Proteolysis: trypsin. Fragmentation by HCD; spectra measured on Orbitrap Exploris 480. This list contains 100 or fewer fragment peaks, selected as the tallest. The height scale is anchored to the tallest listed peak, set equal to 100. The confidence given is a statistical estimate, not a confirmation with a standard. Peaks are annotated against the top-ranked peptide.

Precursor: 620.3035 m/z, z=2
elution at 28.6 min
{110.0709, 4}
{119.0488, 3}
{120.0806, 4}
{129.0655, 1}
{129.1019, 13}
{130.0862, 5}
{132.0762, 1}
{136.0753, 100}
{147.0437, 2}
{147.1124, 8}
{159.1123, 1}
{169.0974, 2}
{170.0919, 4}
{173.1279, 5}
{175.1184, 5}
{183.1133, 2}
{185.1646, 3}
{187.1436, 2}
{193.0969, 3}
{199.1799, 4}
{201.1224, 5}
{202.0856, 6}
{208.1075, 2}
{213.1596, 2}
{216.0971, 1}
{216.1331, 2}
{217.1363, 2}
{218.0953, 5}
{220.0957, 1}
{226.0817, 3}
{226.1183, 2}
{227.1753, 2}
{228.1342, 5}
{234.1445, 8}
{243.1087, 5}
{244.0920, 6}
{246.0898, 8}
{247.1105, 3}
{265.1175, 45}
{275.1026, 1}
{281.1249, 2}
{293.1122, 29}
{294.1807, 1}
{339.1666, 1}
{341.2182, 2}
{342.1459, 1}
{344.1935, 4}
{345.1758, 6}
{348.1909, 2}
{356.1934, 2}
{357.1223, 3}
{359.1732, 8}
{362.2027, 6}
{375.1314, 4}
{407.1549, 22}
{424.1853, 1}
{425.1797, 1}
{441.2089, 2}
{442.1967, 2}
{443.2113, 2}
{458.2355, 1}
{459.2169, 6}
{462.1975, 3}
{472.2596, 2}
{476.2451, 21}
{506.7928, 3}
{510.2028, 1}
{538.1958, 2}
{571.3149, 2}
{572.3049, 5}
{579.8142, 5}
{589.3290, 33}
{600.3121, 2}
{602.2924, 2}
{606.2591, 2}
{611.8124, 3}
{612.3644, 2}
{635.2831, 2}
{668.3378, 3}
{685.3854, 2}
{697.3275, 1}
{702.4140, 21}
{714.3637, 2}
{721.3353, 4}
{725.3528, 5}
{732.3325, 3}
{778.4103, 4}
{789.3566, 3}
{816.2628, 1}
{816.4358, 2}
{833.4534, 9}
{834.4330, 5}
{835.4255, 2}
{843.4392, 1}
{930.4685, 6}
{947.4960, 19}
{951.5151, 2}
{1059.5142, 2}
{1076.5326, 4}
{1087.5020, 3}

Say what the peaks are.
y1 +K 147.1124; y2 +S 234.1445; y3 +Q 362.2027; y4 +N 476.2451; y5 +L 589.3290; y6 +I 702.4140; y7 +M 833.4534; y8 +N 947.4960; y9 +E 1076.5326; b2 +YE 293.1122; b3 +N 407.1549; b4 +M 538.1958; y1-18 129.1019; y1-17 130.0862; y2-18 216.1331; y3-18 344.1935; y3-17 345.1758; y4-18 458.2355; y4-17 459.2169; y5-18 571.3149; y5-17 572.3049; y6-17 685.3854; y8-17 930.4685; y9-17 1059.5142; b2-18 275.1026; a2 265.1175; a4 510.2028; int. IL-28 199.1799; int. QS 216.0971; int. NM-28 218.0953; int. EN-18 226.0817; int. IL 227.1753; int. LN 228.1342; int. NQ 243.1087; int. EN 244.0920; int. NM 246.0898; int. ILN 341.2182; int. LNQ 356.1934; int. ENM-18 357.1223; int. NMI 359.1732; int. ENM 375.1314; int. NMIL 472.2596; imm Y 136.0753

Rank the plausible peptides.
YENMILNQSK (99%)

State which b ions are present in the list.
b2, b3 and b4.